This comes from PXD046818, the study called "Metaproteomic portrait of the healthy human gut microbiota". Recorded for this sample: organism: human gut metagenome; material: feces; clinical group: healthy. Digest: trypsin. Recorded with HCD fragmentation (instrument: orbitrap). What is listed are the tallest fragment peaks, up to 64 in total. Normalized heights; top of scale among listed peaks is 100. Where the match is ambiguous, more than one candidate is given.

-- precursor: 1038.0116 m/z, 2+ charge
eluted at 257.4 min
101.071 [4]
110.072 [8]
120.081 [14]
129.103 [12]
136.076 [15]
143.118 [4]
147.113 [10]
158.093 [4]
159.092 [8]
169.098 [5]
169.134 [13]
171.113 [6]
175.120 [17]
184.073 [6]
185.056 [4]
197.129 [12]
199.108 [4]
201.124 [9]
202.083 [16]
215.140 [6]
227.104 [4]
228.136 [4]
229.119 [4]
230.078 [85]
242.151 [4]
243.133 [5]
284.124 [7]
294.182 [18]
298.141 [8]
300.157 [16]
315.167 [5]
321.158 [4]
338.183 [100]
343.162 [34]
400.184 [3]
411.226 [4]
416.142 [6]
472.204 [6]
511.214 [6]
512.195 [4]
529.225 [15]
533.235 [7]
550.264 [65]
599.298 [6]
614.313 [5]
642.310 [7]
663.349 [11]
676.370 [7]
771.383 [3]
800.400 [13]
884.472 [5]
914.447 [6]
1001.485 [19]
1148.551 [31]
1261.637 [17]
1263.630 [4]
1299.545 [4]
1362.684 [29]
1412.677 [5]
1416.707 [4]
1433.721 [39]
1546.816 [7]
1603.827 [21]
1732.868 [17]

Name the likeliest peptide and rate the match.
NDIEGLATLFSNHIPDYR
Confidence: near certain, 99%

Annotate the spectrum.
{"imm. H": 110.072, "imm. F": 120.081, "imm. Y": 136.076, "GL-CO internal": 143.118, "y1-NH3": 158.093, "GL internal": 171.113, "y1": 175.120, "TL-H2O internal": 197.129, "DI-CO internal": 201.124, "a2": 202.083, "TL internal": 215.140, "DI internal": 229.119, "b2": 230.078, "GLA internal": 242.151, "IE internal": 243.133, "IEG internal": 300.157, "a3": 315.167, "y2-NH3": 321.158, "y2": 338.183, "b3": 343.162, "b4": 472.204, "b5-H2O": 511.214, "b5-NH3": 512.195, "b5": 529.225, "y4-NH3": 533.235, "y4": 550.264, "a6": 614.313, "b6": 642.310, "y5": 663.349, "y6": 800.400, "y7": 914.447, "y8": 1001.485, "y9": 1148.551, "y10": 1261.637, "y11": 1362.684, "b13": 1412.677, "y12": 1433.721, "y13": 1546.816, "y14": 1603.827, "y15": 1732.868}

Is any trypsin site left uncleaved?
Missed cleavages: none.

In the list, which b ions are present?
b2, b3, b4, b5, b6 and b13.

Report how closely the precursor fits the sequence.
Error in ppm: -1.6 (calculated m/z 1038.0133).